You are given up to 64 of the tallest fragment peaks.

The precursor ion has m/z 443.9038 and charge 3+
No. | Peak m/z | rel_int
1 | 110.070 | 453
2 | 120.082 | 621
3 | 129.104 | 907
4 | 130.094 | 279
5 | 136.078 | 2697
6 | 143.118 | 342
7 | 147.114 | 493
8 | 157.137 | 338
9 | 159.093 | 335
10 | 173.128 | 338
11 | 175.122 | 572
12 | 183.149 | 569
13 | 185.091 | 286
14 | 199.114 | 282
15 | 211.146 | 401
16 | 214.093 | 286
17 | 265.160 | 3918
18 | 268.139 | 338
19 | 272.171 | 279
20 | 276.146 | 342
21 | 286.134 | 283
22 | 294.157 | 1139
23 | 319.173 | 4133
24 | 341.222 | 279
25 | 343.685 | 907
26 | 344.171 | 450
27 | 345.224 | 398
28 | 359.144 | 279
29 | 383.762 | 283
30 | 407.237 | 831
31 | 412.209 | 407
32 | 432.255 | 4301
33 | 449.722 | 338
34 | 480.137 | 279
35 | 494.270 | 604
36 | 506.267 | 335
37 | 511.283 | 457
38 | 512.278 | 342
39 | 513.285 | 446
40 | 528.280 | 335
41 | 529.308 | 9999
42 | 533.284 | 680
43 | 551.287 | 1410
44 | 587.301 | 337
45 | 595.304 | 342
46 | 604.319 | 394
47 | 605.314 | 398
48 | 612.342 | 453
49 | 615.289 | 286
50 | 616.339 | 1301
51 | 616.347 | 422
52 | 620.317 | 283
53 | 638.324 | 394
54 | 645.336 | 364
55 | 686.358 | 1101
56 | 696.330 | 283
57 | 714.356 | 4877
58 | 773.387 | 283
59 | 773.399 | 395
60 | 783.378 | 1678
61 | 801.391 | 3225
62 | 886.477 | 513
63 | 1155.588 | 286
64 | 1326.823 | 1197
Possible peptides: {"GVHLSGYSPLGSR": "99%"}
Elemental formula: C58H92N18O18; Monoisotopic mass: 1328.6837 Da; Precursor error: +4.4 ppm; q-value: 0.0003; Measured neutral mass: 1328.690 Da
Labelled peaks:
* 319.17 = y3
* 432.26 = y4
* 529.31 = y5
* 265.16 = y5^2
* 616.34 = y6
* 587.30 = y11^2
* 294.16 = b3
* 407.24 = b4
* 494.27 = b5
* 551.29 = b6
* 276.15 = b6^2
* 714.36 = b7
* 801.39 = b8
* 449.72 = b9^2
* 506.27 = b10^2
* 1155.59 = b12
* 512.28 = y5-17
* 533.28 = b6-18
* 783.38 = b8-18
* 129.10 = a2
* 686.36 = a7
* 773.39 = a8
* 183.15 = int. PL-28
* 185.09 = int. SP
* 211.15 = int. PL
* 110.07 = imm(H)
* 136.08 = imm(Y)

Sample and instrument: Derived from Cucumis melo var. momordica. The study characterises the proteome of extracellular vesicles isolated from melon phloem sap and asks how it changes in response to aphid infestation. Vesicle samples from aphid-infested and non-infested plants were analysed; each run holds two pooled samples, with two runs per condition. Experimental condition: material: phloem sap extracellular vesicles. The digestion used trypsin. What were the spectra measured on? TripleTOF 5600.